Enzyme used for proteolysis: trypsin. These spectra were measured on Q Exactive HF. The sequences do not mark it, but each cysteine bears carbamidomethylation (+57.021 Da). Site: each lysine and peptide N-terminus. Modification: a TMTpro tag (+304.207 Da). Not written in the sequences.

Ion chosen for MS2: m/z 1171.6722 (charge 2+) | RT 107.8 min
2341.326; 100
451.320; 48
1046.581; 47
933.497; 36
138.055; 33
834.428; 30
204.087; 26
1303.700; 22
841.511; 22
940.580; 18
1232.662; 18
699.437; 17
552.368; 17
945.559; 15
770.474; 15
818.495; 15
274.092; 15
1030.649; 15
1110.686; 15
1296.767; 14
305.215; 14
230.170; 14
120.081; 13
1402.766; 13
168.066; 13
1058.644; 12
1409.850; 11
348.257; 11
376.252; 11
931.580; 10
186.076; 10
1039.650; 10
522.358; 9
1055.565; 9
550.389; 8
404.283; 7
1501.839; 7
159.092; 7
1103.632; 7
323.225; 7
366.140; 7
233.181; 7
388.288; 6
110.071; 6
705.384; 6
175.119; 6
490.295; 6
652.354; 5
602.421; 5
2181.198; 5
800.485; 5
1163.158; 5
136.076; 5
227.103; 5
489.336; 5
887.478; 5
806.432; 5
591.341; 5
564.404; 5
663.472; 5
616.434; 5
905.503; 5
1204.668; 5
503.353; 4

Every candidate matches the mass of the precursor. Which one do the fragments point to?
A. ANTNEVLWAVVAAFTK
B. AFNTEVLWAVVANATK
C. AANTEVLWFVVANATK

Best fit: A

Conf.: high, 99%
Peak labels:
* 451.320 = y1
* 552.368 = y2
* 699.437 = y3
* 770.474 = y4
* 841.511 = y5
* 940.580 = y6
* 1039.650 = y7
* 1110.686 = y8
* 1296.767 = y9
* 1409.850 = y10
* 376.252 = b1
* 490.295 = b2
* 591.341 = b3
* 705.384 = b4
* 834.428 = b5
* 933.497 = b6
* 1046.581 = b7
* 1232.662 = b8
* 1303.700 = b9
* 1402.766 = b10
* 1501.839 = b11
* 348.257 = a1
* 806.432 = a5
* 905.503 = a6
* 1204.668 = a8
* 1163.158 = precursor-NH3++
* 120.081 = immonium F
* 159.092 = immonium W
* 305.215 = whole tag